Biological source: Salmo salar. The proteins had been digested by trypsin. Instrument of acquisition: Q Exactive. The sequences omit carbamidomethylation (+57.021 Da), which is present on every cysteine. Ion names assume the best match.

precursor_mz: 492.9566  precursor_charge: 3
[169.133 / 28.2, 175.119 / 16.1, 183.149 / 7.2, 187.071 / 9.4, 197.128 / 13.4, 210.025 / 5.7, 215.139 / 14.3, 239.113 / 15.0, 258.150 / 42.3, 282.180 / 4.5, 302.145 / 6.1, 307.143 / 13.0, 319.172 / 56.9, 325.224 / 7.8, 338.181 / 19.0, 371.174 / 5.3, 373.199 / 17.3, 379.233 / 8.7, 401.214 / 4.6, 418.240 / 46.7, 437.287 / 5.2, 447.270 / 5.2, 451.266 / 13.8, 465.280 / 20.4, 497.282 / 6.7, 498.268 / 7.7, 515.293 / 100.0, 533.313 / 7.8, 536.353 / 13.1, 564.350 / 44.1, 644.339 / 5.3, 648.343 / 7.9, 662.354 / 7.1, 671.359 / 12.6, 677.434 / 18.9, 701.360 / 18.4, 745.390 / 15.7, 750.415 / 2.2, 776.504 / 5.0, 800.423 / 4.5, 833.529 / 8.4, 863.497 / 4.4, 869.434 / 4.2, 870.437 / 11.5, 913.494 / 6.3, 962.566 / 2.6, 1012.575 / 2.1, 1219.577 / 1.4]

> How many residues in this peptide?
The peptide is 14 residues long.

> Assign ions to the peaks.
y(1) +R	175.119
y(3) +GS	319.172
y(4) +V	418.240
y(5) +P	515.293
y(5)^2	258.150
y(6) +E	644.339
y(7) +G	701.360
y(8) +V	800.423
y(10) +VL	1012.575
b(4)	465.280
b(5) +V	564.350
b(6) +L	677.434
b(7) +V	776.504
b(8) +G	833.529
b(9) +E	962.566
y(3)-17	302.145
y(4)-17	401.214
y(5)-18	497.282
y(5)-17	498.268
b(4)-18	447.270
a(4)	437.287
a(5)	536.353
internal PV-28	169.133
internal GE	187.071
internal PV	197.128
internal IT	215.139
internal TH	239.113
internal THV	338.181
internal ITHV	451.266

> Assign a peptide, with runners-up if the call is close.
  LITHVLVGEPVGSR (firm)